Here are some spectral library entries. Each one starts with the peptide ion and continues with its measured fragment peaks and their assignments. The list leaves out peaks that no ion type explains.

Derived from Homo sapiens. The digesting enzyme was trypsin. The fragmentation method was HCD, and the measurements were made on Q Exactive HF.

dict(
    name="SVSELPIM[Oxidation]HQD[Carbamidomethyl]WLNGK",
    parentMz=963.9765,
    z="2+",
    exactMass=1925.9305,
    x=[1347.679, 385.172, 1411.687, 187.108, 318.178, 706.341, 159.113, 403.183, 217.082, 1054.505, 674.846, 917.438, 674.341, 204.135, 789.389, 256.129, 330.165, 274.139, 1137.547, 931.969, 431.263, 1394.649, 301.151, 358.178, 763.385, 955.471, 762.883, 199.071, 498.256, 159.092, 617.337, 488.273, 1201.559, 211.144, 516.266, 900.425, 147.113, 795.350, 697.833],
    I=[100, 72, 69, 60, 51, 49, 47, 44, 42, 38, 34, 32, 32, 31, 29, 29, 25, 23, 21, 20, 20, 18, 17, 16, 15, 15, 15, 14, 14, 14, 13, 13, 12, 12, 12, 12, 11, 11, 11],
    annotation=["y11-CH4SO", "b4-H2O", "y11", "b2", "y3", "y11++", "a2", "b4", "SE internal", "y8", "y11-CH4SO++ M+1", "y7", "y11-CH4SO++", "y2", "y6", "b3-H2O", "SEL internal", "b3", "y9-CH4SO", "p-CH4SO++", "y4", "y11-NH3", "y3-NH3", "PIM[Oxidation] internal", "y12++ M+1", "p-NH3++", "y12++", "SE-H2O internal", "b5-H2O", "immonium W", "y5", "a5", "y9", "LP internal", "b5", "y7-NH3", "y1", "PIM[Oxidation]HQD[Carbamidomethyl] internal", "y11-NH3++"]
)
Chance of being right: 90%

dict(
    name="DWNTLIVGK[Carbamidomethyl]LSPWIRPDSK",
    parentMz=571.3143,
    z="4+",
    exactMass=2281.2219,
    x=[274.118, 998.542, 1085.572, 234.145, 720.901, 770.937, 770.432, 1198.654, 284.104, 302.113, 187.144, 216.098, 826.975, 765.404, 159.092, 329.182, 715.410, 215.139, 311.172, 602.327, 499.775, 901.492, 188.103, 198.088, 883.516, 199.180, 1440.798, 443.263, 692.390, 446.224, 1067.549, 227.175],
    I=[100, 72, 60, 45, 40, 36, 34, 29, 23, 21, 21, 19, 19, 18, 17, 16, 16, 15, 14, 14, 13, 12, 12, 10, 9, 9, 9, 8, 8, 7, 7, 7],
    annotation=["a2", "y8", "y9", "y2", "y12++", "y13++ M+1", "y13++", "y10", "b2-H2O", "b2", "TL-CO internal", "NT internal", "y14++", "PWIRPD internal", "immonium W", "NTL internal", "y6", "TL internal", "NTL-H2O internal", "y5", "y8++", "y7", "NT-CO internal", "NT-H2O internal", "y15++", "LI-CO internal", "y12", "GK[Carbamidomethyl]LS internal", "y11++", "y4", "b9-NH3", "LI internal"]
)
Chance of being right: 90%

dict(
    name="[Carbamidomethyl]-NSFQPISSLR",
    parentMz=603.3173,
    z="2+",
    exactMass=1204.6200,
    x=[672.404, 86.097, 120.081, 101.071, 175.119, 259.104, 947.533, 84.045, 800.462, 241.093, 462.268, 783.433, 144.077, 172.072, 231.110, 87.056, 211.144, 183.150, 575.351, 391.730, 242.077, 388.161, 406.174, 276.134, 655.374],
    I=[100, 80, 50, 46, 30, 30, 28, 26, 25, 22, 14, 12, 11, 10, 9, 9, 8, 8, 6, 6, 6, 6, 6, 6, 5],
    annotation=["y6", "immonium L/I", "immonium F", "immonium Q", "y1", "b2", "y8", "immonium Q-NH3", "y7", "b2-H2O", "y4", "y7-NH3", "a1", "b1", "a2", "immonium N", "PI internal", "PI-CO internal", "y5", "y7-H2O++", "b2-NH3", "b3-H2O", "b3", "FQ internal", "y6-NH3"]
)
Chance of being right: 85%